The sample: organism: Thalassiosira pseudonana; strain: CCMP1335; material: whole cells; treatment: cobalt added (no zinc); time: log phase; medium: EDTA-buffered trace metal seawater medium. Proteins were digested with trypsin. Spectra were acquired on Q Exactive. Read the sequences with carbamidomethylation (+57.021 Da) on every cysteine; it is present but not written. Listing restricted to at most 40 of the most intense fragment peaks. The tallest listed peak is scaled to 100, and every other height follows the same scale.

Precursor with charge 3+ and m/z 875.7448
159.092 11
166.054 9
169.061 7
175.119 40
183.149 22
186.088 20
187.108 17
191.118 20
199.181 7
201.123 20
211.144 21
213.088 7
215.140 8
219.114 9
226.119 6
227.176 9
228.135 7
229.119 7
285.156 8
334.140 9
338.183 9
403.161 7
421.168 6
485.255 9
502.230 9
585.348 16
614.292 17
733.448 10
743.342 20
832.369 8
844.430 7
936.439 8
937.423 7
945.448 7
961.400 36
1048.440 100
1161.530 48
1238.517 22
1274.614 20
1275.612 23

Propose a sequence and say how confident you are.
AFDSVTDSTGAADLLISSMEEFYR
Assignment confidence: 0.90

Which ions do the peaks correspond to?
1048.440 y8, 1161.530 y9, 175.119 y1, 961.400 y7, 1275.612 y10 M+1, 1238.517 b13, 201.123 internal VT, 1274.614 y10, 191.118 a2, 743.342 y5, 614.292 y4, 187.108 internal SV, 219.114 b2, 227.176 internal LL, 485.255 y3, 334.140 b3, 338.183 y2, 502.230 b5-H2O, 936.439 y17-H2O²⁺, 199.181 internal LL-CO, 945.448 y17²⁺, 403.161 b4-H2O, 229.119 internal DL, 421.168 b4

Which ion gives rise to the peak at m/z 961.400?
The identity of the m/z 961.400 peak is y7: the last 7 residues (SMEEFYR), charge 1+.

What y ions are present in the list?
y1, y2, y3, y4, y5, y7, y8, y9, y10 and y17.

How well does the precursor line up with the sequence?
We calculate m/z 875.7390, so the error is +6.6 ppm.

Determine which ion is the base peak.
That's y8 at m/z 1048.440, in other words the last 8 residues (SSMEEFYR), charge 1+.